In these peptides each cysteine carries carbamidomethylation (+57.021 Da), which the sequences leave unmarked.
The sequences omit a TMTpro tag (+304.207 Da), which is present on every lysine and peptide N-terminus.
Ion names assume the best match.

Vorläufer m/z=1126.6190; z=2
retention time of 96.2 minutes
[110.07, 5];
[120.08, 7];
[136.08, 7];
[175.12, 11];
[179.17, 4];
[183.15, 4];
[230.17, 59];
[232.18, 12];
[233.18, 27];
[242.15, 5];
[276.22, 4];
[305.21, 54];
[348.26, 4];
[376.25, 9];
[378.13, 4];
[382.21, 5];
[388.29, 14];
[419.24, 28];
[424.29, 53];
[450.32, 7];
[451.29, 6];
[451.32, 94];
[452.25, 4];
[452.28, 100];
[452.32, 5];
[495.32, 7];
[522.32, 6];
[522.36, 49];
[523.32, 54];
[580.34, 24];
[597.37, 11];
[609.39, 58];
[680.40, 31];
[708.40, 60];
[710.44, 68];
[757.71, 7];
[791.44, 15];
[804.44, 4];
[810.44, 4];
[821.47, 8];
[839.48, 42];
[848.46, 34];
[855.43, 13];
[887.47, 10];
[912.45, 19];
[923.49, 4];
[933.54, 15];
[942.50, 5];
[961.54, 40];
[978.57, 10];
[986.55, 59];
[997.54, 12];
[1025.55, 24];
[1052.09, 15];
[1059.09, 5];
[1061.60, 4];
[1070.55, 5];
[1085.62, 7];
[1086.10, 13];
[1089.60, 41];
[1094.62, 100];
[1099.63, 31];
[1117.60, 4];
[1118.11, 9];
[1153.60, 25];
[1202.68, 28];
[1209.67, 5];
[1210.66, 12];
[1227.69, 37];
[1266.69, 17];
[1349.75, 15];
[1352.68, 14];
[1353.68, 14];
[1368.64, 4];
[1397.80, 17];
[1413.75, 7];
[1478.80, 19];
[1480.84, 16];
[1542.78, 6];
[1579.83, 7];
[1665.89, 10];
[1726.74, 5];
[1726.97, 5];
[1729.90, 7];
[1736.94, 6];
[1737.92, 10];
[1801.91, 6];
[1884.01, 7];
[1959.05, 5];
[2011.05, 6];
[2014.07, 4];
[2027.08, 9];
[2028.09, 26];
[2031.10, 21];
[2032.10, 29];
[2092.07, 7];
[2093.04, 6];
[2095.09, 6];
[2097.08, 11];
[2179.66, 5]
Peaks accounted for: 451.32 = y(1); 522.36 = y(2); 609.39 = y(3); 710.44 = y(4); 839.48 = y(5); 986.55 = y(6); 1099.63 = y(7); 1227.69 = y(8); 1397.80 = y(10); 452.28 = b(1); 523.32 = b(2); 580.34 = b(3); 708.40 = b(4); 855.43 = b(5); 912.45 = b(6); 1025.55 = b(7); 1153.60 = b(8); 1266.69 = b(9); 1413.75 = b(10); 1542.78 = b(11); 1801.91 = b(14); 821.47 = y(5)-18; 1209.67 = y(8)-18; 1210.66 = y(8)-17; 1480.84 = y(11)-64; 1736.94 = y(14)-64; 791.44 = b(5)-64; 848.46 = b(6)-64; 961.54 = b(7)-64; 1089.60 = b(8)-64; 1202.68 = b(9)-64; 1349.75 = b(10)-64; 1478.80 = b(11)-64; 1737.92 = b(14)-64; 424.29 = a(1); 495.32 = a(2); 680.40 = a(4); 997.54 = a(7); 1094.62 = parent-64(2+); 1117.60 = parent-18(2+); 1118.11 = parent-17(2+); 242.15 = internal-IQ; 120.08 = immonium F; 305.21 = intact tag
Peptide call: FAGQM[Oxidation]GIQLFETSAK
Match confidence: very high
Mods: oxidation on M5 | Elemental formula: C89[13C]14H164N20[15N]4O29S | Precursor error: +3.0 ppm | Cleavages seen: 14 of 14 | From protein: Ras-related protein Rab-35 (RAB35, Q15286) | Residues: 138-152 | Observed mass: 2251.223 Da | Order not shown by the fragments: none

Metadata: Recorded for this sample: organism: Homo sapiens; influenza A virus; strain: A549; material: cells; fraction: F14. Proteins were proteolysed with trypsin. Peptide fragmentation: HCD.